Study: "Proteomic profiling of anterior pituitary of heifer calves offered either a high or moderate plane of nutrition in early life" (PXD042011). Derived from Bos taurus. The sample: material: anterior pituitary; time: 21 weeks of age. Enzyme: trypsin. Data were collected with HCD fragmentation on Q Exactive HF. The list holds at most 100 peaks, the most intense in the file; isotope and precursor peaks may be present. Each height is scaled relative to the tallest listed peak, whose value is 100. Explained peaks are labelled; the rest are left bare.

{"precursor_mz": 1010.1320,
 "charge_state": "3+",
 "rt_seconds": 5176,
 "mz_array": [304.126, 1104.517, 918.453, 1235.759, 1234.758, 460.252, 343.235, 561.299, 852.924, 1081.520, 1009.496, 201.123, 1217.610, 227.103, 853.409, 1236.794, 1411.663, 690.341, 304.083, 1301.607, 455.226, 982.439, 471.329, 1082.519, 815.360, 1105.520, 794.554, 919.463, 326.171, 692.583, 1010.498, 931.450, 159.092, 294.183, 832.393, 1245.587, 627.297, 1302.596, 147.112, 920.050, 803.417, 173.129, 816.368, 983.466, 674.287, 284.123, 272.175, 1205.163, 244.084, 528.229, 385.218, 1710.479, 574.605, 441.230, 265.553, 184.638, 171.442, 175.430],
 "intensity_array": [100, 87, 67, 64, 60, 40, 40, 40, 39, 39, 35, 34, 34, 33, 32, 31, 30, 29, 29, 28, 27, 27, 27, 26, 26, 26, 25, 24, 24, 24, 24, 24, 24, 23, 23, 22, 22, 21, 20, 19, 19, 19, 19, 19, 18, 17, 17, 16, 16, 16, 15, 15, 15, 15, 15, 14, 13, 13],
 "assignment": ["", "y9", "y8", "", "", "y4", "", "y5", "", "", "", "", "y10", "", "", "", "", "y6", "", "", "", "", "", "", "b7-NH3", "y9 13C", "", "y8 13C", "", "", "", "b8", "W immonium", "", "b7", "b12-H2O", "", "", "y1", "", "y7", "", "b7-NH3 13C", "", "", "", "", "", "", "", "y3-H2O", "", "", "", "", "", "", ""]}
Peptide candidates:
1. FLDDNNIVTSSGDTTC(cam)ALWDIETGQQK (strong, 90%)
Chemical formula: C128H198N34O49S
Monoisotopic mass: 3027.3768 Da
Error: -0.9 ppm
Matched intensity: 32%
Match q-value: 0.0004
Protein: G protein subunit beta 3 (GNB3, A0AAA9ST18)
Protein positions: 178-204
Residues the ladder does not order: F1-I7, T9-A17, G24-Q26